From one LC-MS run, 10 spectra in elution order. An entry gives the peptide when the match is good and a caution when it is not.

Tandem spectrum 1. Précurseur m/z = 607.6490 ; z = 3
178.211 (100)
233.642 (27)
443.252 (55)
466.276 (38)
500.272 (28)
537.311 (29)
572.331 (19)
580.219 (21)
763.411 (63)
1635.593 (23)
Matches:
- AAK[GG]LQSSQEPEAPPPR as its M+1 isotope [60%]
- other [40%]
Neutral mass: 1819.925 Da (M+1 peak)
What each peak is:
763.411  y7
466.276  y4
537.311  y5
233.642  y4(2+)

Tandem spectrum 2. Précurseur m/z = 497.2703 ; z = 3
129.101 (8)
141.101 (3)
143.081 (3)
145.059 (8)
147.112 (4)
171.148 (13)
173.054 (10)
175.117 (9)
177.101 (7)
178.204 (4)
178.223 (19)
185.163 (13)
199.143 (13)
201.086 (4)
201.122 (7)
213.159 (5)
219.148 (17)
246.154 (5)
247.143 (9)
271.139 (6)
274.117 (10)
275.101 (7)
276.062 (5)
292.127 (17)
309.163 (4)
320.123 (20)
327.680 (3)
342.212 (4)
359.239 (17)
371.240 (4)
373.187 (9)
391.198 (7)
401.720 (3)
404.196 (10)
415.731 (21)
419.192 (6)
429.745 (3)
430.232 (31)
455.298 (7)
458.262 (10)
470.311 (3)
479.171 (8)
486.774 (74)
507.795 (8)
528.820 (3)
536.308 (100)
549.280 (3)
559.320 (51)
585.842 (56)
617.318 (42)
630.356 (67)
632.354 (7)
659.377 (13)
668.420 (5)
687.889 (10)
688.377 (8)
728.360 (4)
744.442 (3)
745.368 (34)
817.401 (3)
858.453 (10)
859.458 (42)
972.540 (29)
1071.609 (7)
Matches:
- K[GG]KVC[Carbamidomethyl]DIAAELAR as its M+2 isotope [55%]
- KK[GG]VC[Carbamidomethyl]DIAAELAR as its M+2 isotope [25%]
- other [20%]
Protein match: Importin-5 (IPO5, O00410) | Neutral mass: 1488.789 Da (M+2 peak)
What each peak is (top candidate):
630.356  y6
559.320  y5
859.458  b6+i
745.368  b5
359.239  y3
858.453  b6
373.187  b5(2+)
175.117  y1
246.154  y2
371.240  b2
342.212  y3-NH3
429.745  y8(2+)
470.311  b3

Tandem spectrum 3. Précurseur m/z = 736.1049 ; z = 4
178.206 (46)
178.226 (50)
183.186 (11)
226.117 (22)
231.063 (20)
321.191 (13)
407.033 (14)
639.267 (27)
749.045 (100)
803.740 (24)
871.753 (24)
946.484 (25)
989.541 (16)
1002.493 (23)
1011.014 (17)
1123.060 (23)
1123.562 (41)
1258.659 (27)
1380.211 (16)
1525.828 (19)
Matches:
- DDVFGYPQQFEDK[GG]PALSK[GG]TEDRK [25%]
- other [75%]
Neutral mass: 2940.390 Da
What each peak is:
749.045  y17(3+)
1123.562  y17(2+)+i
1258.659  y10
946.484  y14(2+)
1123.060  y17(2+)
231.063  b2

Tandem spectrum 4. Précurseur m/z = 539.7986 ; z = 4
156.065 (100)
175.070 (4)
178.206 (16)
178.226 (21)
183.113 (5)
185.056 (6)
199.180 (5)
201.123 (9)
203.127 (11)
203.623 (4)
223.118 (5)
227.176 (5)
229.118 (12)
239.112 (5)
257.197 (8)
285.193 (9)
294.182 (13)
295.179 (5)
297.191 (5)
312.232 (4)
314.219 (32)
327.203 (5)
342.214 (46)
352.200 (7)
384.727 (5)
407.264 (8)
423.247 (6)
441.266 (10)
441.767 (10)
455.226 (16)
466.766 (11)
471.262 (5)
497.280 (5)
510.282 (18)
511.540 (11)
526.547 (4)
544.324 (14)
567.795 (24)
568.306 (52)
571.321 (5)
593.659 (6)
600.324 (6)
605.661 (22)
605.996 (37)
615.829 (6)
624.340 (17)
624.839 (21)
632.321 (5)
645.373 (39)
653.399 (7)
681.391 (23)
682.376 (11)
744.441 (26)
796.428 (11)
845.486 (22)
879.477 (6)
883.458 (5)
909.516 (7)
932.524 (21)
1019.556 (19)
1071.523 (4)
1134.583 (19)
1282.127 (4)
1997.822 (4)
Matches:
- K[GG]VPDK[GG]LLDSSTVTHLFK [90%]
Precursor error: +0.7 ppm | Protein match: Proteasome subunit alpha type-6 (PSMA6, P60900) | Neutral mass: 2155.165 Da | Order not shown by the fragments: K1-V2, P3-K5, F16-K17
What each peak is:
568.306  internal PDK[GG]L
342.214  b2
645.373  y5
605.996  y15(3+)+i
314.219  a2
744.441  y6
567.795  y10(2+)
681.391  internal PDK[GG]LL
845.486  y7
605.661  y15(3+)
932.524  y8
624.839  y11(2+)+i
1134.583  y10
1019.556  y9
510.282  y9(2+)
624.340  y11(2+)
455.226  internal PDK[GG]
544.324  y4
294.182  y2
229.118  internal LD
466.766  y8(2+)
796.428  b5
201.123  internal TV
407.264  y3
352.200  internal THL
909.516  b6
615.829  y11-NH3(2+)
423.247  y7(2+)
227.176  internal LL
239.112  internal TH
183.113  internal TV-H2O
199.180  internal LL-CO
175.070  internal SS

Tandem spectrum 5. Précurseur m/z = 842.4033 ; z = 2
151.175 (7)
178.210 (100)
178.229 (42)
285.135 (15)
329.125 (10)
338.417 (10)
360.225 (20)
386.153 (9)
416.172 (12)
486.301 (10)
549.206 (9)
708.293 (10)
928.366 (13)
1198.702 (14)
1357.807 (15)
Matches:
- FHMYEGYPLWK[GG]V [90%]
Precursor error: +0.3 ppm | Protein match: Purine nucleoside phosphorylase (PNP, P00491) | Neutral mass: 1682.792 Da | Order not shown by the fragments: F1-H2, Y4-Y7, P8-W10, K11-V12
What each peak is:
360.225  y2
285.135  b2
928.366  b7
416.172  b3

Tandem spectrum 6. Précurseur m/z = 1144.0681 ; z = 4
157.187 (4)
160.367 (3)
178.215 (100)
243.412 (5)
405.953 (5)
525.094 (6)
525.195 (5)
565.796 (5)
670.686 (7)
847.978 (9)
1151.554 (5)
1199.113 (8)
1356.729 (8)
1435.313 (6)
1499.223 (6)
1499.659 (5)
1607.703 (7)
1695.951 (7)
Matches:
- KPPVPLDWAEVQSQGEETNASDQQNEPQLGLK[GG]DQQVLDVK as its M+1 isotope [40%]
- KPPVPLDWAEVQSQGEETNASDQQNEPQLGLKDQQVLDVK[GG] as its M+1 isotope [10%]
- K[GG]PPVPLDWAEVQSQGEETNASDQQNEPQLGLKDQQVLDVK as its M+1 isotope [10%]
- other [40%]
Neutral mass: 4572.243 Da (M+1 peak)
What each peak is (top candidate):
847.978  y14(2+)
1356.729  y11
1499.223  y26(2+)

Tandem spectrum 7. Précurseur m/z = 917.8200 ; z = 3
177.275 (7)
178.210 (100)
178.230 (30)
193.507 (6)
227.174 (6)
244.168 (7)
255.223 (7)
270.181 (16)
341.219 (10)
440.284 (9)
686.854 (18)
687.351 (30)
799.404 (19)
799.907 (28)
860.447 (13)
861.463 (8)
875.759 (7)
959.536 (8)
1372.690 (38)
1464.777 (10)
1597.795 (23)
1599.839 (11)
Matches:
- GVLIAVLDTGVDPGAPGMQVTTDGK[GG]PK as its M+1 isotope [55%]
- other [45%]
Neutral mass: 2750.438 Da (M+1 peak)
What each peak is:
1372.690  y12
687.351  y12(2+)+i
799.907  y15(2+)+i
1597.795  y15
799.404  y15(2+)
686.854  y12(2+)
270.181  b3
860.447  y7
244.168  y2

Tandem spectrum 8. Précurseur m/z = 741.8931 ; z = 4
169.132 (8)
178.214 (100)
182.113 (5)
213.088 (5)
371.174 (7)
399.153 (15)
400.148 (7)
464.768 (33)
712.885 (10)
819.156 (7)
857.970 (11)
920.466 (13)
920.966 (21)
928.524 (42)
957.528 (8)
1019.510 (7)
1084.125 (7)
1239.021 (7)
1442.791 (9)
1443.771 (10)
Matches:
- WK[GG]QDLDSKLTLPN[Deamidated]GEPVPC[Carbamidomethyl]LLLANK [50%]
- WK[GG]Q[Deamidated]DLDSKLTLPNGEPVPC[Carbamidomethyl]LLLANK [5%]
- other [45%]
Neutral mass: 2963.543 Da
What each peak is (top candidate):
928.524  y8
464.768  y8(2+)
920.966  b15(2+)
399.153  internal PN[Deamidated]GE
712.885  b11-H2O(2+)
1442.791  b11
371.174  internal PC[Carbamidomethyl]L

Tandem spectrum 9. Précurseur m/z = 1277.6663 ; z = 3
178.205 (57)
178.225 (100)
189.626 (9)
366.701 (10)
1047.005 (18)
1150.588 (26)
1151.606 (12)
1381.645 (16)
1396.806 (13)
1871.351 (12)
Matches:
- K[GG]QSLGELIGTLNAAKVPADTEVVC[Carbamidomethyl]APPTAYIDFAR as its M+1 isotope [40%]
- KQSLGELIGTLNAAK[GG]VPADTEVVC[Carbamidomethyl]APPTAYIDFAR as its M+1 isotope [20%]
- other [40%]
Neutral mass: 3829.977 Da (M+1 peak)
What each peak is (top candidate):
1150.588  y10
1047.005  y19(2+)
1381.645  y12

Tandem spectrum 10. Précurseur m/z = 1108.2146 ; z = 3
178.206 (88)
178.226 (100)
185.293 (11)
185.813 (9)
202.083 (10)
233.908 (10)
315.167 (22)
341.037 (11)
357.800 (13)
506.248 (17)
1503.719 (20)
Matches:
- SNLLTQDNGILTFSNLSPGQYYFK[GG]PMMK as its M+1 isotope [55%]
- other [45%]
Neutral mass: 3321.622 Da (M+1 peak)
What each peak is:
315.167  b3
1503.719  y11
506.248  y4
202.083  b2

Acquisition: Sample source (organism): Homo sapiens. The protease here was trypsin. Recorded with HCD fragmentation (instrument: Orbitrap Fusion Lumos).